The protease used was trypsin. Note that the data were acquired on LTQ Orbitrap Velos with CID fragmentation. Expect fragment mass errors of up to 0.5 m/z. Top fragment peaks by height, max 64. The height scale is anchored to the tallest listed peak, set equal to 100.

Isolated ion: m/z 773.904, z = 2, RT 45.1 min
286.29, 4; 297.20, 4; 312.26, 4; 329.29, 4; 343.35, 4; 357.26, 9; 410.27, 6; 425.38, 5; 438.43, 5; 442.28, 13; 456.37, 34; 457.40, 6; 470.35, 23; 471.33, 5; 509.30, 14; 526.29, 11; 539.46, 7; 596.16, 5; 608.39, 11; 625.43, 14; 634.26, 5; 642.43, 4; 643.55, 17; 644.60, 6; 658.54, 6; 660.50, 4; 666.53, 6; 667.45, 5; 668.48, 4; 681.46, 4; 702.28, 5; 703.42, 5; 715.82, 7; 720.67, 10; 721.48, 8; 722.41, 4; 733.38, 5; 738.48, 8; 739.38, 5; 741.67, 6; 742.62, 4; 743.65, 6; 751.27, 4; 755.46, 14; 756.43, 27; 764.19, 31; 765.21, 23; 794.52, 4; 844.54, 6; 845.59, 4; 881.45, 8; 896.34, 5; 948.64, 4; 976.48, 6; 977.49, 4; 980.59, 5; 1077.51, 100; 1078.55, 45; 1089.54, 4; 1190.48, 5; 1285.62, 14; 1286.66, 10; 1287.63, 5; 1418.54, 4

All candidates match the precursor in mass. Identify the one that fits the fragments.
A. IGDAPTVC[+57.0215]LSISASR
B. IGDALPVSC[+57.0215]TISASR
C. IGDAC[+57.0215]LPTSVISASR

Option B, IGDALPVSC[+57.0215]TISASR. b and y ions with a match: 6 for A, 13 for B and 6 for C.

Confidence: firm, 99%
Peak labels: 286.29 is b3 | 329.29 is a4 | 357.26 is b4 | 442.28 is a5 | 470.35 is b5 | 471.33 is b5 isotope | 634.26 is y6 | 666.53 is b7 | 794.52 is y7 | 881.45 is y8 | 980.59 is y9 | 1077.51 is y10 | 1078.55 is y10 isotope | 1285.62 is b13 | 1286.66 is b13 isotope